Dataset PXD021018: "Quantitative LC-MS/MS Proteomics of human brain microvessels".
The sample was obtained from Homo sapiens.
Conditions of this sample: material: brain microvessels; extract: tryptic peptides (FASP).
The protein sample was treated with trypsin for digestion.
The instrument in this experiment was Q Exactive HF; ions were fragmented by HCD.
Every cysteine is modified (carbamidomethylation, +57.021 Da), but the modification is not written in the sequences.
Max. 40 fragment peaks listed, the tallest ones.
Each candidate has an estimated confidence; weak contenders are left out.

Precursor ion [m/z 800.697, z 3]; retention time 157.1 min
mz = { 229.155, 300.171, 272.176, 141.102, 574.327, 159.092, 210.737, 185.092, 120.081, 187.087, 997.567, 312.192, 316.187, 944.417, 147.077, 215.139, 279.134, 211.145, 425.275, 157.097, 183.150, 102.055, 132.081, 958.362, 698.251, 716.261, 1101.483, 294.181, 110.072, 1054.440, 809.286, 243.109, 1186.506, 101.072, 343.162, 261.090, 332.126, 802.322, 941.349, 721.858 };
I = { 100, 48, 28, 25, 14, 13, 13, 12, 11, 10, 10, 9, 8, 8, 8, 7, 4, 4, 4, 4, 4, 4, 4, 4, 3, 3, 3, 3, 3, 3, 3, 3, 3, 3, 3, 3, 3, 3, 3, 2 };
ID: LWLDNTENDLNQGDDHGFSPL (prob. 90%)
Modified residues: none | Calculated mass: 2399.0666 Da | Matched intensity: 64% | Bond coverage: 6 of 20 | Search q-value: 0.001 | Source protein: Scaffold protein ILK (ILK, Q13418) | Position in protein: 18-38
Ion assignments: immonium Q = 101.072; immonium E = 102.055; immonium H = 110.072; immonium F = 120.081; SP-28 internal = 157.097; immonium W = 159.092; SP internal = 185.092; y(2)-18 = 211.145; y(2) = 229.155; NQ internal = 243.109; a(2) = 272.176; b(2) = 300.171; y(3) = 316.187; LDN internal = 343.162; y(9) = 944.417; b(9) = 1101.483; y(11) = 1186.506